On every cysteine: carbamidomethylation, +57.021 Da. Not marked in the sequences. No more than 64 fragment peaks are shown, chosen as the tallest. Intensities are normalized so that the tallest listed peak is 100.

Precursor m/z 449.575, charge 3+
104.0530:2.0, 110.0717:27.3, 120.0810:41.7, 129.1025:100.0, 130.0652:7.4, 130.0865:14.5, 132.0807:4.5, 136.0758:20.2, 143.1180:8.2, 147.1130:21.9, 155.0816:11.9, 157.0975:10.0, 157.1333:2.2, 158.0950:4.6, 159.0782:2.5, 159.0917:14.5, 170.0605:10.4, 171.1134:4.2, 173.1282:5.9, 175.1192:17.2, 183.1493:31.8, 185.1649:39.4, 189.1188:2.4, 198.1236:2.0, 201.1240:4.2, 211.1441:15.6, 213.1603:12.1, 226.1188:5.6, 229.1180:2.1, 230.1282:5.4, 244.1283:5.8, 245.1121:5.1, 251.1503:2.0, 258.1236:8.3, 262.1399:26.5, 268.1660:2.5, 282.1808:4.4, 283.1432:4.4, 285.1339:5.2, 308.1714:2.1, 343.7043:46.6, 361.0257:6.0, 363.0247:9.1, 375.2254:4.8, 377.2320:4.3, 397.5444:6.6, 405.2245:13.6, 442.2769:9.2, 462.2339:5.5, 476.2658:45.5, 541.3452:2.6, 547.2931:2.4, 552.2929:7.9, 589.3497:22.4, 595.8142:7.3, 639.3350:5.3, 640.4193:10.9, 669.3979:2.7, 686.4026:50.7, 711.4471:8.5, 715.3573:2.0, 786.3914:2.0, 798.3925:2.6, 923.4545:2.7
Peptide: GVPGIHFYTLN[Deamidated]K
Est. probability: 0.99
Elemental formula: C64H95N15O17
Calculated mass: 1345.7030 Da
Share of listed intensity explained: 53%
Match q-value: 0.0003
Protein's organism: Myxococcus xanthus
Precursor neutral mass: 1345.703 Da
Stretches of unproven order: G1-V2, G4-I5
Peak labels:
immonium H	110.07
immonium F	120.08
a2	129.10
y1-17	130.09
immonium Y	136.08
internal GI-28	143.12
y1	147.11
internal PG	155.08
b2	157.10
internal GI	171.11
internal LN[Deamidated]-28	201.12
internal LN[Deamidated]	229.12
y4-17^2	230.13
y2-18	244.13
y2-17	245.11
internal IH	251.15
y2	262.14
internal PGI	268.17
internal HF	285.13
internal GIH	308.17
y3	375.23
y10^3	397.54
internal PGIH	405.22
y7^2	462.23
y4	476.27
y9^2	547.29
internal PGIHF	552.29
y10^2	595.81
y5	639.34
internal PGIHFY	715.36
y6	786.39
y7	923.45

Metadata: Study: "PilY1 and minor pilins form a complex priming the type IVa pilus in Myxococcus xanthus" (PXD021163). Species of origin: Myxococcus xanthus DK 1622. Experimental condition: strain: DK1622 derivative. Enzyme used for proteolysis: trypsin. Run on Q Exactive.